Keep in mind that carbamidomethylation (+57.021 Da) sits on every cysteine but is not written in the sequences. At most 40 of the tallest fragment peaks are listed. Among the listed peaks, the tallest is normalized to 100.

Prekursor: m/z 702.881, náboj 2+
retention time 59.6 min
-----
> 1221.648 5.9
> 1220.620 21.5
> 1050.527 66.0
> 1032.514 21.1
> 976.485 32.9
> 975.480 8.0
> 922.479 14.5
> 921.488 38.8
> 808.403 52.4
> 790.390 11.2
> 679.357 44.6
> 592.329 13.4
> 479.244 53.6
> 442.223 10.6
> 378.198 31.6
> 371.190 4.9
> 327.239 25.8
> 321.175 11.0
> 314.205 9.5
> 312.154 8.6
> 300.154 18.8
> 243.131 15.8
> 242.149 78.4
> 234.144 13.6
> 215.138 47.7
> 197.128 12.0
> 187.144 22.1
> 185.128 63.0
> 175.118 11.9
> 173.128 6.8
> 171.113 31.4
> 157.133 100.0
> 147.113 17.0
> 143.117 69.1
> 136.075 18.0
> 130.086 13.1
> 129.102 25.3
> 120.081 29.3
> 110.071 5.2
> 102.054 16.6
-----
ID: ALGIEIESLTGSSK, probability 0.99
Chemical formula: C60H105N15O23 | Theoretical neutral mass: 1403.7508 Da | Matched intensity: 81% | Bonds covered: 12 of 13 | Precursor neutral mass: 1403.747 Da
Marked peaks: y1 147.11; y2 234.14; y3 321.18; y4 378.20; y5 479.24; y6 592.33; y7 679.36; y8 808.40; y9 921.49; y10 1050.53; b2 185.13; b3 242.15; y1-H2O 129.10; y1-NH3 130.09; y8-H2O 790.39; y10-H2O 1032.51; a2 157.13; LG-CO internal 143.12; LG internal 171.11; LT-CO internal 187.14; LT-H2O internal 197.13; LT internal 215.14; IE internal 243.13; GIE internal 300.15; immonium E 102.05

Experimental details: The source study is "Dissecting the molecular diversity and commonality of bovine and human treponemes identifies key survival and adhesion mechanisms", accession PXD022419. Enzyme: trypsin. Source instrument: Q Exactive.